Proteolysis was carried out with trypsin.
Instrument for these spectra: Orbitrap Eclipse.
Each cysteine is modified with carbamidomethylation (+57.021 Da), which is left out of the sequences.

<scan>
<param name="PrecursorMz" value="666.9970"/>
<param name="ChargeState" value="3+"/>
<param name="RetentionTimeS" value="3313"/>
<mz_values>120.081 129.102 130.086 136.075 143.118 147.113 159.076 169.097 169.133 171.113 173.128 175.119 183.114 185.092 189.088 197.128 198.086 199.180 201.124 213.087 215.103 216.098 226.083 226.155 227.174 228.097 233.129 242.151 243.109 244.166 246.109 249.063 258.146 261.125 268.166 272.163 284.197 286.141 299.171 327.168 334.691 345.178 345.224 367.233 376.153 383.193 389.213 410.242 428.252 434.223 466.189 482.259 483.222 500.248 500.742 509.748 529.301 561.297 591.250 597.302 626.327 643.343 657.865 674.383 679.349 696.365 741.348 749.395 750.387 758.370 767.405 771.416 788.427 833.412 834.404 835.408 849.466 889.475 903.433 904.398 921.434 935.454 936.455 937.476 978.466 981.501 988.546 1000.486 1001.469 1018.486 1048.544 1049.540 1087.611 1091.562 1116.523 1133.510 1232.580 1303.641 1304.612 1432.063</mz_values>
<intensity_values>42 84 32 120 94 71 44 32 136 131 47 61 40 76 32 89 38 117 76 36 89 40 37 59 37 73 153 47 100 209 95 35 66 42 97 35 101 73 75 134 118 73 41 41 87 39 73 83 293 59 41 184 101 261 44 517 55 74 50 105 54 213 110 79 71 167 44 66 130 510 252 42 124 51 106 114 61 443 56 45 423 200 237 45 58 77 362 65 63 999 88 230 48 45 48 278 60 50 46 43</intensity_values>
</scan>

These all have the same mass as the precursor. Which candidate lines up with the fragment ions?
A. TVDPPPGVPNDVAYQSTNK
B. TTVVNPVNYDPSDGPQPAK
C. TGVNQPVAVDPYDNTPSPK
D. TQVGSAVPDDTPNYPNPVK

TGVNQPVAVDPYDNTPSPK (C). The b and y ion matches total 2 for A, 2 for B, 18 for C and 2 for D.

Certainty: 99%
Annotated peaks: 129.102 y1-H2O, 130.086 y1-NH3, 136.075 Y immonium, 143.118 internal VA-CO, 147.113 y1, 159.076 b2, 169.133 internal PV-CO, 171.113 internal VA, 185.092 internal PS, 197.128 internal PV, 198.086 internal NT-H2O, 213.087 internal DP, 215.103 internal VD, 216.098 internal NT, 226.155 y2-H2O, 233.129 internal PY-CO, 243.109 internal NQ, 244.166 y2, 258.146 b3, 261.125 internal PY, 268.166 internal PVA, 286.141 internal AVD, 367.233 internal PVAV, 376.153 internal DPY, 383.193 internal AVDP, 410.242 y4-H2O, 428.252 y4, 483.222 b5-NH3, 500.248 b5, 500.742 y9-H2O++, 509.748 y9++, 529.301 y5, 597.302 b6, 643.343 y6, 679.349 b7-NH3, 696.365 b7, 741.348 y7-NH3, 749.395 b8-H2O, 758.370 y7, 767.405 b8, 903.433 y8-H2O, 904.398 y8-NH3, 921.434 y8, 981.501 b10, 1000.486 y9-H2O, 1001.469 y9-NH3, 1018.486 y9, 1133.510 y10, 1232.580 y11
Apparently also in the isolation window: SGTVVTNLSEAVR (2+, m/z 666.86): 175.119 y1, 246.109 b3, 345.178 b4, 345.224 y3, 561.297 y5, 674.383 y6, 788.427 y7, 889.475 y8, 988.546 y9, 1087.611 y10